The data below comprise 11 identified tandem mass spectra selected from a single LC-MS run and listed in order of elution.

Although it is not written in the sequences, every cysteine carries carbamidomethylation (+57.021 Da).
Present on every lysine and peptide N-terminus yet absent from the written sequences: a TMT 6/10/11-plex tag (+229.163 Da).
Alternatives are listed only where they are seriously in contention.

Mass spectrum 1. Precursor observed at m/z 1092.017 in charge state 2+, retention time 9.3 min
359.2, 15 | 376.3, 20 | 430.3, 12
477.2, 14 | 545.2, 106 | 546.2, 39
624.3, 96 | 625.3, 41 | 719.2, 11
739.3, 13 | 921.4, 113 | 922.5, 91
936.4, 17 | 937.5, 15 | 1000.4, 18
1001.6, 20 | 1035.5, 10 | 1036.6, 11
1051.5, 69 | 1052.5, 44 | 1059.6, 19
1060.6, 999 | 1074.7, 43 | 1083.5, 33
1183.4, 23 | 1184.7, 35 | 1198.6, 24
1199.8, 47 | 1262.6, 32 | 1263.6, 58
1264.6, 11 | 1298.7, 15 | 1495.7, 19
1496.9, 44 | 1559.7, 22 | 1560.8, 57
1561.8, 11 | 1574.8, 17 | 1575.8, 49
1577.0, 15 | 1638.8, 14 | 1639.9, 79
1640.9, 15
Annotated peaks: 376.3: y1; 430.3: b2; 545.2: b3; 546.2: b3 M+1; 624.3: y3; 625.3: y3 M+1; 921.4: b7; 1183.4: b9; 1262.6: y8; 1559.7: b12
What it could be:
- EADSSSDYVNM[Oxidation]DFTK | 0.99
Bonds covered: 6 of 14 | Measured neutral mass: 2182.019 Da

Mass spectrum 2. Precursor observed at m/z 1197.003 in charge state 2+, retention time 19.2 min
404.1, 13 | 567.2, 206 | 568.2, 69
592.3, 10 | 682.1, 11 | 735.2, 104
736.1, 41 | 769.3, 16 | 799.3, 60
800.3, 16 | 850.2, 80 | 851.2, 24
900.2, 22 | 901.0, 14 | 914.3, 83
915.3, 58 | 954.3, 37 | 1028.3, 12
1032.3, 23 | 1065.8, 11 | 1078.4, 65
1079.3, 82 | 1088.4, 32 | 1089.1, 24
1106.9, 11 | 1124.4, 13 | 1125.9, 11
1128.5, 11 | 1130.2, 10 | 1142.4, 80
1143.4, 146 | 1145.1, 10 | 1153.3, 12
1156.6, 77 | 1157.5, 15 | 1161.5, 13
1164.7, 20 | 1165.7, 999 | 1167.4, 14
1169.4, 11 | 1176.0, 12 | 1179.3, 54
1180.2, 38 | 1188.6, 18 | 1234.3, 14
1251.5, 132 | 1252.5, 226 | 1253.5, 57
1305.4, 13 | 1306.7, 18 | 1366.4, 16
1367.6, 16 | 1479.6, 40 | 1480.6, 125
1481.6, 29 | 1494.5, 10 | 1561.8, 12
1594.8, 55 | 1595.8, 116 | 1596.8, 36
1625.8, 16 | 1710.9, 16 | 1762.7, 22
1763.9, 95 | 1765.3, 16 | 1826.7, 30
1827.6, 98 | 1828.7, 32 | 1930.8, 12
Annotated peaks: 404.1: y4; 567.2: y5; 568.2: y5 M+1; 769.3: y7; 799.3: b5; 800.3: b5 M+1; 900.2: y8; 901.0: y8 M+1; 914.3: b6; 915.3: b6 M+1; 1088.4: y10; 1142.4: b8; 1251.5: y11; 1479.6: y13; 1594.8: y14; 1826.7: b14
What it could be:
- SM[Oxidation]GYDDLDYGMMSDYGTAR | 0.99
Bonds covered: 8 of 18 | Measured neutral mass: 2391.991 Da

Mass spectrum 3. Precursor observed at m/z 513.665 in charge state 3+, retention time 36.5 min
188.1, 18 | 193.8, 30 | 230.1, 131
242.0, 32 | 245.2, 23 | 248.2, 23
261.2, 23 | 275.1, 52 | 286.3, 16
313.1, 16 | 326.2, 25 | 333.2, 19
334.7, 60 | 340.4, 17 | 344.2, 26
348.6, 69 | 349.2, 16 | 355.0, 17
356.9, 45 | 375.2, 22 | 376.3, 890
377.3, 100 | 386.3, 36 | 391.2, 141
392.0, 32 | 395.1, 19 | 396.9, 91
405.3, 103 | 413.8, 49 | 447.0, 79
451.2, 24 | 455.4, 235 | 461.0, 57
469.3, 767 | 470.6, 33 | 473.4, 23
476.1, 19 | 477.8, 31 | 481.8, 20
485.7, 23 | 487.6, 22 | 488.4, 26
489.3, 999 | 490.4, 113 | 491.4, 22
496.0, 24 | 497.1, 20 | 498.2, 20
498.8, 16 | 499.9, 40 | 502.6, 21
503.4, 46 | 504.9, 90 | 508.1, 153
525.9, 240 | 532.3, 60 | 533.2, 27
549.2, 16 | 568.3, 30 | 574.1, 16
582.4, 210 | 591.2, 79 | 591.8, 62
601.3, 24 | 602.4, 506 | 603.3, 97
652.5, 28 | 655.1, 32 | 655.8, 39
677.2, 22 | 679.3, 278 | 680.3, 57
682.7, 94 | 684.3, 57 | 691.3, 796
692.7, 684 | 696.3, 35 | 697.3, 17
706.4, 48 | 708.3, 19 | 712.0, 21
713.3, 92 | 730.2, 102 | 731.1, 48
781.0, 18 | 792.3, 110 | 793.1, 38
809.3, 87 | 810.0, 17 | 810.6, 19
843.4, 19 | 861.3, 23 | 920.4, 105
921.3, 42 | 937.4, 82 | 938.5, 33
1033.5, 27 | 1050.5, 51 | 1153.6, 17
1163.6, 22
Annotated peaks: 376.3: y1; 377.3: y1 M+1; 386.3: b1; 405.3: b4++; 469.3: b5++; 489.3: y2; 490.4: y2 M+1; 496.0: y6++; 525.9: b6++; 532.3: b2-NH3; 533.2: b2-NH3 M+1; 582.4: b7++; 602.4: y3; 603.3: y3 M+1; 679.3: b3-NH3; 680.3: b3-NH3 M+1; 696.3: b3; 697.3: b3 M+1; 713.3: y4-NH3; 730.2: y4; 731.1: y4 M+1; 809.3: b4; 937.4: b5; 938.5: b5 M+1; 1050.5: b6; 1153.6: y7; 1163.6: b7
What it could be:
- RYFLQLLK | 0.99
Bonds covered: 7 of 7 | Measured neutral mass: 1537.973 Da

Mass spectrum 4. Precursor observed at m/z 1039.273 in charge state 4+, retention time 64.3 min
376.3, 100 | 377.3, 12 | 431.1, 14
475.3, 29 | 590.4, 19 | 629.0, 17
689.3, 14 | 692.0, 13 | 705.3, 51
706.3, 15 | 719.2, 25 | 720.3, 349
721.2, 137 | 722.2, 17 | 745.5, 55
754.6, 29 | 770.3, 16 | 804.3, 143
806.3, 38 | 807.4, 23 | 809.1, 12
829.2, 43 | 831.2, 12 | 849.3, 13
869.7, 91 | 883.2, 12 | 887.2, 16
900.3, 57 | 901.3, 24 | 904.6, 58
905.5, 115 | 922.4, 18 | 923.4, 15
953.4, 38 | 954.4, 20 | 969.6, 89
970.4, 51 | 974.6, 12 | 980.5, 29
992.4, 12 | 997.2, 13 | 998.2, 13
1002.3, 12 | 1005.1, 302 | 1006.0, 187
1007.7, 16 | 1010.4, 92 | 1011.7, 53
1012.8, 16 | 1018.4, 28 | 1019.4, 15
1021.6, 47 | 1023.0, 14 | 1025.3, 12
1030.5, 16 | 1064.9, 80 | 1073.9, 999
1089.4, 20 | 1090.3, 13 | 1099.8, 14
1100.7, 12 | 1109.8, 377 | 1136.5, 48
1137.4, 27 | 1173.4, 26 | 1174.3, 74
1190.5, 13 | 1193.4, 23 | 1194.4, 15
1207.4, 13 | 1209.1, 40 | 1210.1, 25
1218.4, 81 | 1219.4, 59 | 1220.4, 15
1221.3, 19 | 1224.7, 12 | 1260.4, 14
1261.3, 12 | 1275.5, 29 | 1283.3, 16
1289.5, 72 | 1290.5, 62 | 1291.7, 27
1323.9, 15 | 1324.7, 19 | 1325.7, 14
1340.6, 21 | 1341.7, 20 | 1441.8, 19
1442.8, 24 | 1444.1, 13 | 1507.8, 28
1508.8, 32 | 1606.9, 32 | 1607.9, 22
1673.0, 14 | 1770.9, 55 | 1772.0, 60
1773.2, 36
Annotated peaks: 376.3: y1; 377.3: y1 M+1; 475.3: y2; 705.3: y4; 706.3: y4 M+1; 720.3: b4; 721.2: b4 M+1; 804.3: b12++; 806.3: y5; 807.4: y5 M+1; 869.7: b13++; 953.4: y6; 954.4: y6 M+1; 969.6: b15++; 980.5: b6; 1005.1: b16++; 1010.4: y7; 1064.9: y18-H2O++ or y18-NH3++; 1073.9: y18++; 1209.1: y21++; 1507.8: b11; 1508.8: b11 M+1; 1606.9: b12; 1607.9: b12 M+1
What it could be:
- NYNVPYEPDSVVMAEAPPGVETDLIDVGFTDDVK | 0.99
Bonds covered: 13 of 33 | Measured neutral mass: 4153.063 Da

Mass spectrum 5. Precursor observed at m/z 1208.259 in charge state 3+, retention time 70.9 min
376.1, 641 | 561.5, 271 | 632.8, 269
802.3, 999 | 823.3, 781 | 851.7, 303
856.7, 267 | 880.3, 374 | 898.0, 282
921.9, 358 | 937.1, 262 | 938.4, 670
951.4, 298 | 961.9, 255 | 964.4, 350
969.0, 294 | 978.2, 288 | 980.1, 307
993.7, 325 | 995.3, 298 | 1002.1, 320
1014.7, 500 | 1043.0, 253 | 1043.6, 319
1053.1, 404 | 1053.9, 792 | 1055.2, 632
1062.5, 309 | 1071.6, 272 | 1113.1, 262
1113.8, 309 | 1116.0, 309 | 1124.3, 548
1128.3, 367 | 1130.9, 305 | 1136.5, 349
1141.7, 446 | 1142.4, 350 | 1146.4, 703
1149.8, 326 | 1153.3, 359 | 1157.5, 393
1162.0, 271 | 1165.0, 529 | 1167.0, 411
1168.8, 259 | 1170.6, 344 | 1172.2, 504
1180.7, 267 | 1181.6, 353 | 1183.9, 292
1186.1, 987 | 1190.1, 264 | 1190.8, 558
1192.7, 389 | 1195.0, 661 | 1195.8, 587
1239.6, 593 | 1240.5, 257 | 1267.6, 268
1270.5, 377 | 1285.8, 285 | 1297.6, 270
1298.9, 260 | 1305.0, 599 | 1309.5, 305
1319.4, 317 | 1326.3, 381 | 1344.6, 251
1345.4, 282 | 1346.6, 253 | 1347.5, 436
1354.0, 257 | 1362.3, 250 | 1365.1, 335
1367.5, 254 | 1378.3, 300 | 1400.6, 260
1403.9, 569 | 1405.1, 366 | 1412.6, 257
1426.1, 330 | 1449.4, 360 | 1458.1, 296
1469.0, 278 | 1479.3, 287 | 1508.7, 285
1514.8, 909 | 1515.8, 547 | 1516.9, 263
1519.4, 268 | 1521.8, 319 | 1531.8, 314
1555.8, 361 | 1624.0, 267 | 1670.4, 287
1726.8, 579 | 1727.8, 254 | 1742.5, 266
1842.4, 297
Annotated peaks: 376.1: y1; 561.5: b3; 802.3: y5; 823.3: b5; 938.4: b6; 969.0: b15-H2O++; 978.2: b15++; 1014.7: y7; 1055.2: y17++; 1124.3: b8; 1192.7: y19++; 1239.6: b9; 1240.5: b9 M+1; 1285.8: y21++; 1305.0: b21++; 1354.0: y10; 1367.5: b10; 1400.6: y23++; 1458.1: y24++; 1469.0: y11; 1514.8: b11; 1515.8: b11 M+1; 1531.8: y25++; 1726.8: b13; 1727.8: b13 M+1
What it could be:
- EAMFDDDADQFPDDLSLDHSDLVAELLK | 0.99
Bonds covered: 16 of 27 | Measured neutral mass: 3621.755 Da

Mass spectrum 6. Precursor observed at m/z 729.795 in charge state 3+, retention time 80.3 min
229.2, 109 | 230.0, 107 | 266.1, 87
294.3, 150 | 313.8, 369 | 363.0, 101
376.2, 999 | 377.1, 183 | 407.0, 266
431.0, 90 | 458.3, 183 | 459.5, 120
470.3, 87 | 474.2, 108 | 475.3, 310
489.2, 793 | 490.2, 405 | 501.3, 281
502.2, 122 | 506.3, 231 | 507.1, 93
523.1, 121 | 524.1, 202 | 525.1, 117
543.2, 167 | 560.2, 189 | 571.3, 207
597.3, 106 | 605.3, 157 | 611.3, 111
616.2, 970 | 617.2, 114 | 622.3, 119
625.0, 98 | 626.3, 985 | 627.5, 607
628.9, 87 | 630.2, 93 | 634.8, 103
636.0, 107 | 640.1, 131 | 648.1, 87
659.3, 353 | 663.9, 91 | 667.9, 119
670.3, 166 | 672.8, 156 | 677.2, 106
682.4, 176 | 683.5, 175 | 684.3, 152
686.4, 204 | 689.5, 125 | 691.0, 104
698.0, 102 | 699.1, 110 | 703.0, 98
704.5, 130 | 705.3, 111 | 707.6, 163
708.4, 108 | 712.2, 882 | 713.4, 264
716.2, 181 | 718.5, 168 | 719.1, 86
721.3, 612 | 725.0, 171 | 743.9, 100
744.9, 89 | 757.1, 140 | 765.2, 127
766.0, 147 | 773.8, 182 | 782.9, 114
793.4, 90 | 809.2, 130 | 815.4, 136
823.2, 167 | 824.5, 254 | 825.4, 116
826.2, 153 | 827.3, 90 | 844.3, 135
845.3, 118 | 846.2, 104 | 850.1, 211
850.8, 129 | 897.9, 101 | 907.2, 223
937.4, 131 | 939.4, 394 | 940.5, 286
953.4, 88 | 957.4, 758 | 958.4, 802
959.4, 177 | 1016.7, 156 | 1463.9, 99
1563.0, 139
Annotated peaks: 313.8: y3++; 376.2: y1; 377.1: y1 M+1; 458.3: b2; 489.2: y2; 571.3: b3; 616.2: y9++; 626.3: y3; 682.4: b10++; 716.2: y11++; 809.2: y12++; 824.5: y5; 825.4: y5 M+1; 844.3: b5; 850.1: b13++; 937.4: y6; 939.4: b6-H2O; 940.5: b6-H2O M+1; 957.4: b6
What it could be:
- LDLWSLPPVLVVHLK | 0.99
Bonds covered: 10 of 14 | Measured neutral mass: 2186.363 Da

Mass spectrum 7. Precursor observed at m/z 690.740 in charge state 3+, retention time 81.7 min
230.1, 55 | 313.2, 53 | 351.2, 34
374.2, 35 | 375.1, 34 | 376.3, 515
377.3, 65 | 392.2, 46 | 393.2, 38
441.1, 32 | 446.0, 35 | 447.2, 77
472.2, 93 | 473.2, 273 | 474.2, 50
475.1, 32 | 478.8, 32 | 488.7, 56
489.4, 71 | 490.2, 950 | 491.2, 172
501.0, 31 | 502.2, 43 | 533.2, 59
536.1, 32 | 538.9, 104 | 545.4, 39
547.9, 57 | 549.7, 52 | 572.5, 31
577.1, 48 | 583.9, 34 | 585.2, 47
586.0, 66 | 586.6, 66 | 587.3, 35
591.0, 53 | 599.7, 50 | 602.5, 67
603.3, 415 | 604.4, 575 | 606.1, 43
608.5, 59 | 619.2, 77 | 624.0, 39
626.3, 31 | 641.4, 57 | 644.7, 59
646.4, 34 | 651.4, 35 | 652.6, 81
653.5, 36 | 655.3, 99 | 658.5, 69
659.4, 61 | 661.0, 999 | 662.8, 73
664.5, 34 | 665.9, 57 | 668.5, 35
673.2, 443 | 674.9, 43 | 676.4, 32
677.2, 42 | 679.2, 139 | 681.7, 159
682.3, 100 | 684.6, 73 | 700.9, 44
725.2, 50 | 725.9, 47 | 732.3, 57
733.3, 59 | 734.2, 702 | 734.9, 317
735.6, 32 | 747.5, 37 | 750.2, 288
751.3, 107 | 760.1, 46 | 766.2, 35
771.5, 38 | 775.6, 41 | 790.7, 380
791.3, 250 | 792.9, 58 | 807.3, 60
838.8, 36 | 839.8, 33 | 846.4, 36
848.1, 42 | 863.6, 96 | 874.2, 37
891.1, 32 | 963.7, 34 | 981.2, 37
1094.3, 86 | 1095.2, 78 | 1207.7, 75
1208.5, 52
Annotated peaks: 376.3: y1; 377.3: y1 M+1; 472.2: y2-H2O; 473.2: y2-NH3; 474.2: y2-NH3 M+1; 490.2: y2; 538.9: b7-H2O++; 603.3: y3; 604.4: b8++; 661.0: b9++; 734.2: b10++; 750.2: y4; 751.3: y4 M+1; 790.7: b11++; 863.6: y5; 1094.3: b7; 1207.7: b8; 1208.5: b8 M+1
What it could be:
- WFTETSIILFLNK | 0.99
Bonds covered: 6 of 12 | Measured neutral mass: 2069.198 Da

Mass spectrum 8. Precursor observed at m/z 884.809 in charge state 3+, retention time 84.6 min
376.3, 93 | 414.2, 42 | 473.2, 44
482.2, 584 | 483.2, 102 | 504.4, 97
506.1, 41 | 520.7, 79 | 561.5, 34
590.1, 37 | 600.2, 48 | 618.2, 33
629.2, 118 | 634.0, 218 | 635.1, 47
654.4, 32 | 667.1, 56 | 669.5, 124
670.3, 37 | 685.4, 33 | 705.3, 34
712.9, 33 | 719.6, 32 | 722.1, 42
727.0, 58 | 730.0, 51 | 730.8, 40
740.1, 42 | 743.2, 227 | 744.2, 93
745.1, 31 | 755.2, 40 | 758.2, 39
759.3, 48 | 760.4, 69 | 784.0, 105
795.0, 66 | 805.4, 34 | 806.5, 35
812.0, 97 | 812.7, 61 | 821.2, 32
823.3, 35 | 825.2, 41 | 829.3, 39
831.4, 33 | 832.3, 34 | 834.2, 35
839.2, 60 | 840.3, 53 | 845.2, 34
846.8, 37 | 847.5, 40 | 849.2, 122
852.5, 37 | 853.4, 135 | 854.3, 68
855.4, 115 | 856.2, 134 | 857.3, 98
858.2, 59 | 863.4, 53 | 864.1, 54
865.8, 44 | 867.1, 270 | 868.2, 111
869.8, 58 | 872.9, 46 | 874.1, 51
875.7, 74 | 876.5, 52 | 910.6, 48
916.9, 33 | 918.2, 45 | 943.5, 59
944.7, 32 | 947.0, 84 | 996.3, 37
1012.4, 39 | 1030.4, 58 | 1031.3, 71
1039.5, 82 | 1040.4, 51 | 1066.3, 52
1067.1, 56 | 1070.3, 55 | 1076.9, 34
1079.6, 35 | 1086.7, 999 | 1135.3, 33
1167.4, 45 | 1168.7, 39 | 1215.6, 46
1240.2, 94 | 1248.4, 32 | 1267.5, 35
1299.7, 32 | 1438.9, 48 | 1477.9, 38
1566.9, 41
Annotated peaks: 482.2: y4; 483.2: y4 M+1; 506.1: b2; 629.2: y5; 634.0: b8++; 669.5: b9++; 743.2: y6 or y14++; 812.0: b12++; 853.4: b5; 854.3: b5 M+1; 855.4: b13++; 856.2: y7; 943.5: y8; 947.0: b15-H2O++ or b15-NH3++; 1039.5: b6; 1040.4: b6 M+1; 1167.4: b7
What it could be:
- YISFLWQVADLGSSLNM[Oxidation]PPLR | 0.99
Bonds covered: 11 of 20 | Measured neutral mass: 2651.405 Da

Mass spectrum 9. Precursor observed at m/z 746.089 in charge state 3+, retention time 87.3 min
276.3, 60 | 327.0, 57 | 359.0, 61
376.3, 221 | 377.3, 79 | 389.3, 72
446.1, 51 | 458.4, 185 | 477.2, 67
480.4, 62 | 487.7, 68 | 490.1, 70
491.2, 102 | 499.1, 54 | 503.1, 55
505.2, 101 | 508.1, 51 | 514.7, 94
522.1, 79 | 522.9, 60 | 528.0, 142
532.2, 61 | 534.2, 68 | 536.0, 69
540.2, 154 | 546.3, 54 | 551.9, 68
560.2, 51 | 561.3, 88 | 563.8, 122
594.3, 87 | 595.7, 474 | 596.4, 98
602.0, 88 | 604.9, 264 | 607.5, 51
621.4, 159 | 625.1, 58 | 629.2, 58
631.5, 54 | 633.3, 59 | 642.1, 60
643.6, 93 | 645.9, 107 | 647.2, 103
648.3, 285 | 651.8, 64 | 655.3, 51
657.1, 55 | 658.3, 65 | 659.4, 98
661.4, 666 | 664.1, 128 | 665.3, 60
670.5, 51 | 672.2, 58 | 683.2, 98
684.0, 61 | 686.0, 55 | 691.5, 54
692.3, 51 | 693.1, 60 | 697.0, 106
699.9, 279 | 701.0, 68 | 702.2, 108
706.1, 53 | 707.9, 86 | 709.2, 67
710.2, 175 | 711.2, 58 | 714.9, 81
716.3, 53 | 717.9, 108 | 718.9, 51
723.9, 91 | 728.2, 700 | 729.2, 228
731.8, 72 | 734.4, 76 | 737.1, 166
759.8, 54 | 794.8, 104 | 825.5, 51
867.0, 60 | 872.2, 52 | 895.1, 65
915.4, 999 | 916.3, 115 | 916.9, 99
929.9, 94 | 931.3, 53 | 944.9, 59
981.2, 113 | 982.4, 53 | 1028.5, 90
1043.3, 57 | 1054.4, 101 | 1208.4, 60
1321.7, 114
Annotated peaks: 389.3: y3; 458.4: y9++; 514.7: y10++; 528.0: b3; 561.3: y5; 595.7: b9-H2O++; 604.9: b9++; 648.3: y6; 661.4: b10++; 710.2: b11++; 794.8: b13++; 915.4: y9; 916.3: y9 M+1; 981.2: b17++; 1028.5: y10; 1321.7: b10
What it could be:
- QLGDLFASFLPGISTALTR | 0.99
Bonds covered: 8 of 18 | Measured neutral mass: 2235.245 Da

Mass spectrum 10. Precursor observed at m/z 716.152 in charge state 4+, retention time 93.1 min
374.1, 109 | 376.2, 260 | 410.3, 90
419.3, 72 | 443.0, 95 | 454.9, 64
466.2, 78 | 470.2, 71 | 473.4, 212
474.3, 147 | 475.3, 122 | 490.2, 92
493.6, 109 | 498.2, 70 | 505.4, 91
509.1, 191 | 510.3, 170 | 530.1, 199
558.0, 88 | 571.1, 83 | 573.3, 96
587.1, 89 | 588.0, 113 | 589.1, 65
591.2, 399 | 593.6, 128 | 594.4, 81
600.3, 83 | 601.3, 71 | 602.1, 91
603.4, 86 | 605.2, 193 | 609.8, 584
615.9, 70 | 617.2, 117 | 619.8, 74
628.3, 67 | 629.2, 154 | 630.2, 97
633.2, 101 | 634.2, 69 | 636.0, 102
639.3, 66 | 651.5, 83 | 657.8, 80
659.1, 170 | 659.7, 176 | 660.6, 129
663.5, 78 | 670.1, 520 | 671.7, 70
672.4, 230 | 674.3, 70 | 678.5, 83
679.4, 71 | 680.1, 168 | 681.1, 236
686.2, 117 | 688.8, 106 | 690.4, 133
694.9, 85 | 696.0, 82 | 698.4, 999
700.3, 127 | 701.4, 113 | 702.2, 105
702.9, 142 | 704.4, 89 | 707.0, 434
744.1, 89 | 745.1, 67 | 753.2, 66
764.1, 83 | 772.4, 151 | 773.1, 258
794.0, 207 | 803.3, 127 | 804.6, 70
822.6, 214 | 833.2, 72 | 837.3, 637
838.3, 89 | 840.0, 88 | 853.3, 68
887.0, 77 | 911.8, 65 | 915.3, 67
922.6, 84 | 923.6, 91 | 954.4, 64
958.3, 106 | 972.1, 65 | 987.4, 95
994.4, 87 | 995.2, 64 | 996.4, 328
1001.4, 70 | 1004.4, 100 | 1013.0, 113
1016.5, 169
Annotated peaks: 376.2: y1; 490.2: y2; 605.2: y3; 609.8: b9++; 672.4: b4-H2O; 690.4: b4; 773.1: y12++; 822.6: y13++; 837.3: b5; 838.3: b5 M+1; 853.3: y5; 923.6: b16++; 996.4: b17-H2O++; 1013.0: y17++; 1016.5: y6
What it could be:
- VLFTFPGNLVTSVAGIYFTDNK | 0.99
Bonds covered: 9 of 21 | Measured neutral mass: 2860.579 Da

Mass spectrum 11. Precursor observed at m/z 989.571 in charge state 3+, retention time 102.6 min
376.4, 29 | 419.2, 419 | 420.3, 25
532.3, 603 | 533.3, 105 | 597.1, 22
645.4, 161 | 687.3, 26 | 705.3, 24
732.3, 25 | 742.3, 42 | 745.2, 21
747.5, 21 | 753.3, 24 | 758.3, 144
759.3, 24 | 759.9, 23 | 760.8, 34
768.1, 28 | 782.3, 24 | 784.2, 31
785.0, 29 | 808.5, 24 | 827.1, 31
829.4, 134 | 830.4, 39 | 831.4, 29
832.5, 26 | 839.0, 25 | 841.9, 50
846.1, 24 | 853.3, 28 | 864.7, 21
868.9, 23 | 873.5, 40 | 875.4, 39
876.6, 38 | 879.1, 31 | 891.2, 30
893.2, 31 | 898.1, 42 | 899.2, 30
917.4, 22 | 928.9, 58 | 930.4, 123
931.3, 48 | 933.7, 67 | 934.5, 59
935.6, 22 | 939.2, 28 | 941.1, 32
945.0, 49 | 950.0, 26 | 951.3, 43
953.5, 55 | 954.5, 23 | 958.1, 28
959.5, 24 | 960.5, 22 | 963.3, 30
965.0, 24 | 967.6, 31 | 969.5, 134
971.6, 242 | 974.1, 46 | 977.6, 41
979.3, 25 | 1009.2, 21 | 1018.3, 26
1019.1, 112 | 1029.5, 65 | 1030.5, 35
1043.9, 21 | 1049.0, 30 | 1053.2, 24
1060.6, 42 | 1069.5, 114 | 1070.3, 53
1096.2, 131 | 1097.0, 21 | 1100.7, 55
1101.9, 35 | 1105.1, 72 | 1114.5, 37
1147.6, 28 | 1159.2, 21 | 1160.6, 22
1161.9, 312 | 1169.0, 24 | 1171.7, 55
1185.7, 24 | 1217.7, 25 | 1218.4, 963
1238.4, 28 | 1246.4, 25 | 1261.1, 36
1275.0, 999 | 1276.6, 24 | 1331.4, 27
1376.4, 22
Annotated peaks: 419.2: y3; 420.3: y3 M+1; 532.3: y4; 533.3: y4 M+1; 645.4: y5; 758.3: y6; 759.3: y6 M+1; 829.4: y7; 830.4: y7 M+1; 930.4: y8; 931.3: y8 M+1; 969.5: b17++; 1019.1: b18++; 1029.5: y9; 1030.5: y9 M+1; 1069.5: b19++; 1096.2: b20-H2O++; 1100.7: y10; 1101.9: y10 M+1; 1114.5: b8; 1161.9: b21++; 1171.7: y11; 1185.7: b9; 1218.4: b22++; 1275.0: b23++
What it could be:
- LHTYLAGEAPTLADLAAVTALLLPFR | 0.99
Bonds covered: 11 of 25 | Measured neutral mass: 2965.691 Da

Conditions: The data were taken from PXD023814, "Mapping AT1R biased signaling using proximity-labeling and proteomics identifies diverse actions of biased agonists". The sample originates from Homo sapiens. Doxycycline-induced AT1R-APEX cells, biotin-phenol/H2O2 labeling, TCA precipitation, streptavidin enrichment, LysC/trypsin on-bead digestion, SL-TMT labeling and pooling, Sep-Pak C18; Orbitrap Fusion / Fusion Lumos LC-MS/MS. Sample details: material: cells (streptavidin-enriched proximity-labeled proteins); genotype: doxycycline-inducible AT1R-APEX overexpression; extract: biotin-streptavidin enrichment; method: TMT multiplexed labeling, Orbitrap. The proteins were cleaved with trypsin. The data were collected using CID fragmentation. Fragment m/z values are accurate only to about 0.5.